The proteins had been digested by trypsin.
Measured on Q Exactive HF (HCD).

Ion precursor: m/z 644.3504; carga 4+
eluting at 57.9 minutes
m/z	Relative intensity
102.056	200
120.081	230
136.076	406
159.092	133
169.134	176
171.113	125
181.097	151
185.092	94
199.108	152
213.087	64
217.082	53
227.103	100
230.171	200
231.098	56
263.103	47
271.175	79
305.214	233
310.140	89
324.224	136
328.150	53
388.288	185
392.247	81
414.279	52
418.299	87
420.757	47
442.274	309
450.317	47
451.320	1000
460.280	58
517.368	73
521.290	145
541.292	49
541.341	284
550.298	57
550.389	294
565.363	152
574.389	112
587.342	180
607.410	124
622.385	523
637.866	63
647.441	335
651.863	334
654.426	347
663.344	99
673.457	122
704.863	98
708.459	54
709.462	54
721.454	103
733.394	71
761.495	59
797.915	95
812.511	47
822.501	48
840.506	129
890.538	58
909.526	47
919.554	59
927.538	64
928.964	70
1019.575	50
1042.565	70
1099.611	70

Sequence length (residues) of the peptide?
18 residues in total.

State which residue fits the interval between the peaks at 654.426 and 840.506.
It works out to 186.080, which fits tryptophan (W) (residue mass 186.079).

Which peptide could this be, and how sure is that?
[TMTpro]-HVLWSNGPETETPTVGNK[TMTpro] 0.99

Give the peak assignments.
ion	m/z
y1	451.320
y2	565.363
y3	622.385
y4	721.454
y5	822.501
y6	919.554
y6 2+	460.280
b1	442.274
b2	541.341
b2 2+	271.175
b3	654.426
b4	840.506
b4 2+	420.757
b5	927.538
b6 2+	521.290
b5-H2O	909.526
b7-NH3 2+	541.292
b10-NH3 2+	704.863
a1	414.279
a4	812.511
internal-TP-CO	171.113
internal-TP-H2O	181.097
internal-TP	199.108
internal-ET-H2O	213.087
internal-PE	227.103
internal-ET	231.098
internal-PET-H2O	310.140
internal-PET	328.150
immonium E	102.056
immonium W	159.092
tag ion	305.214

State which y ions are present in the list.
y1, y2, y3, y4, y5 and y6.

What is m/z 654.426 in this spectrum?
The m/z 654.426 peak is b3, meaning the first 3 residues (HVL), charge 1+.

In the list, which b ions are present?
b1, b2, b3, b4, b5 and b6.

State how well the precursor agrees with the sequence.
Referenced to the computed m/z of 644.3507, the error is -0.4 ppm.